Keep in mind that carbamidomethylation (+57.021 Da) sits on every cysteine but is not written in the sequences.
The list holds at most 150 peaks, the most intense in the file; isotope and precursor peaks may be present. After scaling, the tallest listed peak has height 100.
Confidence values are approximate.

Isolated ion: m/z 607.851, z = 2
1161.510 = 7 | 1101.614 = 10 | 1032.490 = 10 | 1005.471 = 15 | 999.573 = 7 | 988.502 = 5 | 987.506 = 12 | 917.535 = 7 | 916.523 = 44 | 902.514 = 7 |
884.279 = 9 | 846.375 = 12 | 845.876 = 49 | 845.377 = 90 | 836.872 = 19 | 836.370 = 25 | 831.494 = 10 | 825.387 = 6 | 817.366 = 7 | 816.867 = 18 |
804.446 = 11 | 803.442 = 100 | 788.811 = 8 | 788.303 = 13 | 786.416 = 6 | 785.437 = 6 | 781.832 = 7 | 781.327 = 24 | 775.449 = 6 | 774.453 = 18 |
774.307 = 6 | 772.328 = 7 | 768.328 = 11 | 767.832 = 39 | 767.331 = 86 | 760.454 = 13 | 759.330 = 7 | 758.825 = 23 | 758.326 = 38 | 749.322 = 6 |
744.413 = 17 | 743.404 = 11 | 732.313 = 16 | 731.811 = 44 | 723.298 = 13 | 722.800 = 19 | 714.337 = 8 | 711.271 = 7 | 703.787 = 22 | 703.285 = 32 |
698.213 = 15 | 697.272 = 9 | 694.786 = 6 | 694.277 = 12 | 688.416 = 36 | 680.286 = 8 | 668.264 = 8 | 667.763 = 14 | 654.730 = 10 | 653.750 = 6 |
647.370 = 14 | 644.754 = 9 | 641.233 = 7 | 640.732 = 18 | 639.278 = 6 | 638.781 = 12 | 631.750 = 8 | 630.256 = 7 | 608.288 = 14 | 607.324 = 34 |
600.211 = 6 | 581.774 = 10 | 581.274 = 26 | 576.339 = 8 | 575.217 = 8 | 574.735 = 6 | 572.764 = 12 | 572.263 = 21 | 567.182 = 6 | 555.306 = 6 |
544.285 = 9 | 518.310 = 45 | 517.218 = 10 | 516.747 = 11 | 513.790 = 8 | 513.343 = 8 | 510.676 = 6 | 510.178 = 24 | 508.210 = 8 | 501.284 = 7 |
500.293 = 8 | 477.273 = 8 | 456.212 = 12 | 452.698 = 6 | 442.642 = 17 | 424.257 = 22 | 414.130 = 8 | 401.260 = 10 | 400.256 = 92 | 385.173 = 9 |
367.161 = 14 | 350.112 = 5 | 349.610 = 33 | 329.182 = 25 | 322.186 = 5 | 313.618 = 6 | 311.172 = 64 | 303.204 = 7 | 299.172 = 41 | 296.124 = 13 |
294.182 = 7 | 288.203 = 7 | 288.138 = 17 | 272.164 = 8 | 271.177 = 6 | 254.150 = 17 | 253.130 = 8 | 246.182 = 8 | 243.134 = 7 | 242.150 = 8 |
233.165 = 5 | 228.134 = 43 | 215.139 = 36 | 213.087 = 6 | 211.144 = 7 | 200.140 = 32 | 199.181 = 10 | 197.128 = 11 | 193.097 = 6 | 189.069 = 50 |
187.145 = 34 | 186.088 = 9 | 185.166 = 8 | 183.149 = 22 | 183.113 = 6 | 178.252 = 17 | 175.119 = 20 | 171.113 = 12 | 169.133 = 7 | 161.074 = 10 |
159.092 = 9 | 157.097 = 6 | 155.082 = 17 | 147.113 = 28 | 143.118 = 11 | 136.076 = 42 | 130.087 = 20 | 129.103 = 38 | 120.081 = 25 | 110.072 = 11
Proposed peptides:
1. LGQLDGIPVFR	50%
2. LGQIDGIPVFR	50%
Precursor neutral mass: 1213.687 Da
Ion assignments, taking the likeliest candidate: [(120.081, "immonium F"), (143.118, "a2"), (171.113, "b2"), (175.119, "y1"), (271.177, "a3"), (299.172, "b3"), (322.186, "y2"), (501.284, "y4-NH3"), (513.790, "y9-H2O++"), (518.310, "y4"), (688.416, "y6"), (785.437, "y7-H2O"), (786.416, "y7-NH3"), (803.442, "y7"), (804.446, "y7 isotope"), (916.523, "y8"), (917.535, "y8 isotope"), (1101.614, "y10")]

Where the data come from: Organism: Moorella thermoacetica ATCC 39073. Sample conditions: strain: ATCC 39073. Proteolysis was carried out with trypsin. Spectra were recorded on Orbitrap Fusion Lumos using HCD fragmentation.